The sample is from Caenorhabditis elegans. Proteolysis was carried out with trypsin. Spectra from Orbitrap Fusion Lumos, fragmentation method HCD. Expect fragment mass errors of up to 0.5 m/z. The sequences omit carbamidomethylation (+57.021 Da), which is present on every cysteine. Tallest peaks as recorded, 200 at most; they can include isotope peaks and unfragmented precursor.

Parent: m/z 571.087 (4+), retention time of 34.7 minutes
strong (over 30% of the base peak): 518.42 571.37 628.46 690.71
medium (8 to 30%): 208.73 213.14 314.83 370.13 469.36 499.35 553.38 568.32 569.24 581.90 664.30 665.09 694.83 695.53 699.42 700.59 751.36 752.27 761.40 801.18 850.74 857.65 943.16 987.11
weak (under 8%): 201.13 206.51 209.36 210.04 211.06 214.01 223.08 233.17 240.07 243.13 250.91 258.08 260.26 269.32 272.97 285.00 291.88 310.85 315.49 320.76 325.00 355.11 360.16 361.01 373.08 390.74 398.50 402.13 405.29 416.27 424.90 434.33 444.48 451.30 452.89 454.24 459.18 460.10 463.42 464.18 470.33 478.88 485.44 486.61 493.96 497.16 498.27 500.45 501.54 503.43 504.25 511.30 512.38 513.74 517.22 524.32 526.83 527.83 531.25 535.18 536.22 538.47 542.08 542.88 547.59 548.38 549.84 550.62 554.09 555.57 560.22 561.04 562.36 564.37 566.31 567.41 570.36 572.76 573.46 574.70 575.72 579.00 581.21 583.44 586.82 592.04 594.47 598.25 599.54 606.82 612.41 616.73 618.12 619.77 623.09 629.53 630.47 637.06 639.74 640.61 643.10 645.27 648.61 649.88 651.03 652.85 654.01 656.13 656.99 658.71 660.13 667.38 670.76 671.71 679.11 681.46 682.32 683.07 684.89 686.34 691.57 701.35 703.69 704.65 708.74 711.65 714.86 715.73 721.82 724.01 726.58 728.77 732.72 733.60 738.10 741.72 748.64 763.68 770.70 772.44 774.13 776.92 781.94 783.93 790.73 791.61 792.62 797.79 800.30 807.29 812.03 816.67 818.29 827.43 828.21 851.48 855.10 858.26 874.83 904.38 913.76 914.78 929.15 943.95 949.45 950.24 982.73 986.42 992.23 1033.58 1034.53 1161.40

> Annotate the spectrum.
- 208.73: y3^2+
- 213.14: b2
- 314.83: y5^2+
- 416.27: y3
- 454.24: b5
- 628.46: y5
- 629.53: y5 iso1
- 664.30: b7-NH3
- 690.71: y19^3+
- 694.83: y12^2+
- 751.36: y13^2+
- 801.18: y14^2+
- 850.74: y15^2+
- 943.16: y17^2+
- 1033.58: y8
- 1034.53: y8 iso1

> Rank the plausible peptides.
1. VLPSGQVVLGGIKEYLPDIKR - 99%

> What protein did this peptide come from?
glutamine--fructose-6-phosphate transaminase (isomerizing) (gfat-1, Q19130), residues 388 to 408.

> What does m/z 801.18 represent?
It is y14^2+ at m/z 801.18: the last 14 residues (VLGGIKEYLPDIKR), charge 2+.

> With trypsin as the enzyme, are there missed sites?
2, after K13 and K20.